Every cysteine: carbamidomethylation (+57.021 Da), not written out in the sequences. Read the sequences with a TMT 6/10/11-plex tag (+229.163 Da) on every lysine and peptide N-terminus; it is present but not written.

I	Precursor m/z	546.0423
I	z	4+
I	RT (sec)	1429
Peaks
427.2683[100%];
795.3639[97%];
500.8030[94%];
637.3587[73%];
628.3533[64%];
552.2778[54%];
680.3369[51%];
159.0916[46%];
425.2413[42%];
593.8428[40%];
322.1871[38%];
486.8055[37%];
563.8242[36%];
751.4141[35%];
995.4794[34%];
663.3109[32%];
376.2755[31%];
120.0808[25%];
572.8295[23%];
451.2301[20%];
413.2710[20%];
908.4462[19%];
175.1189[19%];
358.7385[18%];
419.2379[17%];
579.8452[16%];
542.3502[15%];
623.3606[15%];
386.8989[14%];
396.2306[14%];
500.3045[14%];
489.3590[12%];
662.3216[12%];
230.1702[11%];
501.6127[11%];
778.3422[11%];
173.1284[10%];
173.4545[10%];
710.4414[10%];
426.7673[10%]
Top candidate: KEHFWSIDQTEFR (99%)
Theoretical neutral mass: 2180.1420 Da
Precursor mass error: -0.9 ppm
Bonds covered: 11 of 12
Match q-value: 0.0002
Source protein: Myoferlin (MYOF, Q9NZM1)
Residues: 1866-1878
Order not fixed by the main ion series: K1-E2
Peak identities: 120.0808 is imm F, 159.0916 is imm W, 175.1189 is y1, 230.1702 is intact tag, 322.1871 is y2, 358.7385 is b2^2, 396.2306 is b5^3, 425.2413 is b6^3, 427.2683 is b3^2, 451.2301 is y3, 500.8030 is b4^2, 552.2778 is y4, 593.8428 is b5^2, 628.3533 is b6-H2O^2, 637.3587 is b6^2, 662.3216 is y5-H2O, 663.3109 is y5-NH3, 680.3369 is y5, 751.4141 is b8^2, 778.3422 is y6-NH3, 795.3639 is y6, 908.4462 is y7, 995.4794 is y8

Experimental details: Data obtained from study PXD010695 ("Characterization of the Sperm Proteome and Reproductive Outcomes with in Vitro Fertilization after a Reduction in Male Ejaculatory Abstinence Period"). The sample comes from Homo sapiens. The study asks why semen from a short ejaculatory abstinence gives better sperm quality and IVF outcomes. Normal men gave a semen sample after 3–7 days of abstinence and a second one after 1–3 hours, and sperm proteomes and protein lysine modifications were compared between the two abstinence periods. The sample: material: sperm from semen; clinical group: normal. For digestion, trypsin was used. Spectra were acquired by HCD fragmentation; the instrument was Orbitrap Fusion.